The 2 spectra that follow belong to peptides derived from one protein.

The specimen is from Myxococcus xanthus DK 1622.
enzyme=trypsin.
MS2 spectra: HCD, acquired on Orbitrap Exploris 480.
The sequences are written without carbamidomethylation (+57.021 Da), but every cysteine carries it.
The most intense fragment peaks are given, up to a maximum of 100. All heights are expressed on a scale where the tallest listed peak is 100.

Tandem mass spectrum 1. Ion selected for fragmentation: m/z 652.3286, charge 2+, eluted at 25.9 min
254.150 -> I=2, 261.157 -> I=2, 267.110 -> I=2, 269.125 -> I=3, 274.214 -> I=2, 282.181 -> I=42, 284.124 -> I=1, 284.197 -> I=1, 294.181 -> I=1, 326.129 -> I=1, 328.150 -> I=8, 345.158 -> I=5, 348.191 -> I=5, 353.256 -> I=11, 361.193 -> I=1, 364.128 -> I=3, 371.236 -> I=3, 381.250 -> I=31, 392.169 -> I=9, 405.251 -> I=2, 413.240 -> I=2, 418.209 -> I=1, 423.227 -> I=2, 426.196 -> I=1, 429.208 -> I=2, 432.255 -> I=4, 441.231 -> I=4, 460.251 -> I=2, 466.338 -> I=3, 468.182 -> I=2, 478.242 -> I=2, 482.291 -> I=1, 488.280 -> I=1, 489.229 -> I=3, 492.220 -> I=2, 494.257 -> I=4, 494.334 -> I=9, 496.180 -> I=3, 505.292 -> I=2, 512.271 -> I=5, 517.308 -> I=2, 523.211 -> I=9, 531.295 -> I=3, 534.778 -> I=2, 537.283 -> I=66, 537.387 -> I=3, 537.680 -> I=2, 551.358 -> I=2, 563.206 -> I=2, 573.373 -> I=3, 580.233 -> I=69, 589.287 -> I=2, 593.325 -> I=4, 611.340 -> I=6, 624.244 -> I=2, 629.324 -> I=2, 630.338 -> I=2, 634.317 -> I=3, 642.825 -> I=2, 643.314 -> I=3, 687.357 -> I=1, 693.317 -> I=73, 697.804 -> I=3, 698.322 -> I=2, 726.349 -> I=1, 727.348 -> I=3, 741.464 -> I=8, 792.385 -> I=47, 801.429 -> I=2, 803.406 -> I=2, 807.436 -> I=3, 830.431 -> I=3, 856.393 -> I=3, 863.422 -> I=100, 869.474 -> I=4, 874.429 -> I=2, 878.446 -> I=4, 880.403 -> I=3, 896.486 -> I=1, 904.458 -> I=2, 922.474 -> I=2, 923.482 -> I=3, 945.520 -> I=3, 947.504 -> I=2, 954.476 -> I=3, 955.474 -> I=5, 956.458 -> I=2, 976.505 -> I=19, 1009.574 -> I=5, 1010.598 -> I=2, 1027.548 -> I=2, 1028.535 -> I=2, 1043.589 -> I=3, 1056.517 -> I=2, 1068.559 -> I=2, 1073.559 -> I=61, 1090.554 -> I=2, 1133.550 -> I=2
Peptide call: TEPIAVIGMGCR
Assignment confidence: confident, 99%
Competing matches: none in contention
Interpreted peaks:
863.422,y8
693.317,y6
580.233,y5
537.283,y10++
1073.559,y10
792.385,y7
282.181,int PIA
381.250,int PIAV
976.505,y9
392.169,y3
523.211,y4
494.334,int PIAVI
328.150,b3
611.340,b6
512.271,b5
593.325,b6-H2O
494.257,b5-H2O
441.231,b4
423.227,b4-H2O
413.240,a4
563.206,y5-NH3
551.358,int PIAVIG
284.197,int IAV
Looks chimeric with: KFVAAVQNSPGNPATALLR, 3+, precursor 652.03. Ions: y5 573.373, y7 741.464, b9 945.520, y10 1009.574

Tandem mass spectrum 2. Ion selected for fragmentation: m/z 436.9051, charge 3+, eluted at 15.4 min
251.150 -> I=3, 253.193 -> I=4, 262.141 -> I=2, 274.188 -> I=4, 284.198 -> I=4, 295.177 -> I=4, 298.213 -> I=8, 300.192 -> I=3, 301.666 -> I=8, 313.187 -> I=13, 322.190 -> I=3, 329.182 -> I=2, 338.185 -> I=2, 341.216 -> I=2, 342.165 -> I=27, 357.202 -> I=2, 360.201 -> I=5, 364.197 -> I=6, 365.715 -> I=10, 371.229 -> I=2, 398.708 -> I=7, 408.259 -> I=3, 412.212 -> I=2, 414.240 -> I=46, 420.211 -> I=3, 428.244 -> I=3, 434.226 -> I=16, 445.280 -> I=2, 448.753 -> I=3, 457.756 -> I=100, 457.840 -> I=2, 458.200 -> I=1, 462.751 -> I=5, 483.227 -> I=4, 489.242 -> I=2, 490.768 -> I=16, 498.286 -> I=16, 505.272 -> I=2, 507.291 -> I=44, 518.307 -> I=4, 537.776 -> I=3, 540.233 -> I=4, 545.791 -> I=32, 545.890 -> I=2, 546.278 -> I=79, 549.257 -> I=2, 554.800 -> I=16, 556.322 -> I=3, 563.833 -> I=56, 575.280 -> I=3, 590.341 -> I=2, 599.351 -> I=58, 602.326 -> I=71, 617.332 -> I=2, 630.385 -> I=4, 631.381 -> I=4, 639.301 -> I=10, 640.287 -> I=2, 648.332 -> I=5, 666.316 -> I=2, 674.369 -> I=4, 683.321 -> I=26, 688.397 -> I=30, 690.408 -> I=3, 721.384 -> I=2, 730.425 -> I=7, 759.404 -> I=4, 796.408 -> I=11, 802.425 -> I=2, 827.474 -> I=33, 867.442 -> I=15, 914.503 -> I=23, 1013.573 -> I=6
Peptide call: TVQLALHGEQGR
Assignment confidence: confident, 99%
Competing matches: none in contention
Interpreted peaks:
546.278,y10-NH3++
545.791,y10-H2O++
342.165,y6++
683.321,y6
554.800,y10++
434.226,y8++
490.768,y9++
867.442,y8
313.187,int QLA
796.408,y7
398.708,y7++
360.201,y3
322.190,int ALH
329.182,b3
489.242,y4
341.216,int VQL
Looks chimeric with: IAIVSPKPQTTR, 3+, precursor 437.60. Ions: b3 298.213, y4 505.272, y5 602.326, y6 730.425, y7 827.474, y8 914.503, y9 1013.573

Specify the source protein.
Polyketide synthase type I (MXAN_4526, Q1D3S9).